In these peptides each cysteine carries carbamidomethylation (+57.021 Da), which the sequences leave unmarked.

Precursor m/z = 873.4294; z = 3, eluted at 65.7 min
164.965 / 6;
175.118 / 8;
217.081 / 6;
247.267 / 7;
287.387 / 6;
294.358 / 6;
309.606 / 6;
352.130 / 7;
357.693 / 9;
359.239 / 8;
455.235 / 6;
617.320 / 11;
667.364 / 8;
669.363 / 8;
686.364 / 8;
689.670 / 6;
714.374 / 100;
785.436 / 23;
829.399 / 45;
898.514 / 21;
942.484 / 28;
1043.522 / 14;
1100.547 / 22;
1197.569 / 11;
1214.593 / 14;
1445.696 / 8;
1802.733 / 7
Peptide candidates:
1. TDLDKLVIEM(ox)ETNGTIDPEEAIR: 99%
Modifications: oxidation on M10 | Formula: C110H184N28O43S | Error: -4.9 ppm | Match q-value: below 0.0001 | Precursor neutral mass: 2617.266 Da
Peak labels:
164.965 / 6 "n/a";
175.118 / 8 "y1";
217.081 / 6 "b2";
247.267 / 7 "n/a";
287.387 / 6 "n/a";
294.358 / 6 "n/a";
309.606 / 6 "n/a";
352.130 / 7 "n/a";
357.693 / 9 "y6²⁺";
359.239 / 8 "y3";
455.235 / 6 "n/a";
617.320 / 11 "y5";
667.364 / 8 "n/a";
669.363 / 8 "n/a";
686.364 / 8 "b6";
689.670 / 6 "n/a";
714.374 / 100 "y6";
785.436 / 23 "b7";
829.399 / 45 "y7";
898.514 / 21 "b8";
942.484 / 28 "y8";
1043.522 / 14 "y9";
1100.547 / 22 "y10";
1197.569 / 11 "y11-NH3";
1214.593 / 14 "y11";
1445.696 / 8 "n/a";
1802.733 / 7 "n/a"

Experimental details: The protease here was trypsin. Spectra were acquired by HCD fragmentation; the instrument was Orbitrap Fusion Lumos.